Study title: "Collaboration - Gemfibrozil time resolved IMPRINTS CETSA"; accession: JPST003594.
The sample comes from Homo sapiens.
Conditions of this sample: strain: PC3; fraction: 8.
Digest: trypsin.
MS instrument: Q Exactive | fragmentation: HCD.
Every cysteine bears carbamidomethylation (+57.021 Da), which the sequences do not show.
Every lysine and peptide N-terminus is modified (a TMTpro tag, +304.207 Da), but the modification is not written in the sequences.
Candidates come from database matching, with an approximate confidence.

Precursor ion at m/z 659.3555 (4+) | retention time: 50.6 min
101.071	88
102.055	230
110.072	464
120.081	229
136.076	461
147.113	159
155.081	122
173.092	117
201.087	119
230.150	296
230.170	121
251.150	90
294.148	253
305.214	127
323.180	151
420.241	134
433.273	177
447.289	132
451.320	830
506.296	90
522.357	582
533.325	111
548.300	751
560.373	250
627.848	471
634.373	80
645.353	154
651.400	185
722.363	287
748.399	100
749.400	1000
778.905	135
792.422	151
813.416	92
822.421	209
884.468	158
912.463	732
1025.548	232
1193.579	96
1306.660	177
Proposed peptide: QDPFQESGLHLSPTAAEAK
Estimated confidence: firm
Modified residues: only the fixed ones
Chemical formula: C104[13C]14H186N26[15N]4O37
Calculated mass: 2633.3946 Da
Share of listed intensity explained: 60%
Bonds covered: 12 of 18
Protein match: Na(+)/H(+) exchange regulatory cofactor NHE-RF2 (NHERF2, Q15599)
Position in protein: 292-310
Protein's organism: Homo sapiens
Order not fixed by the main ion series: Q5-G8, P13-A16
Fragment assignments: 451.320 y1+; 522.357 y2+; 651.400 y3+; 433.273 b1+; 548.300 b2+; 645.353 b3+; 792.422 b4+; 1193.579 b8+; 1306.660 b9+; 722.363 b10++; 778.905 b11++; 822.421 b12++; 634.373 y3-NH3+; 813.416 b12-H2O++; 912.463 b14-H2O++; 155.081 internal TA-H2O; 173.092 internal TA; 201.087 internal AE; 251.150 internal LH; 101.071 Imm-Q; 102.055 Imm-E; 110.072 Imm-H; 120.081 Imm-F; 305.214 tag ion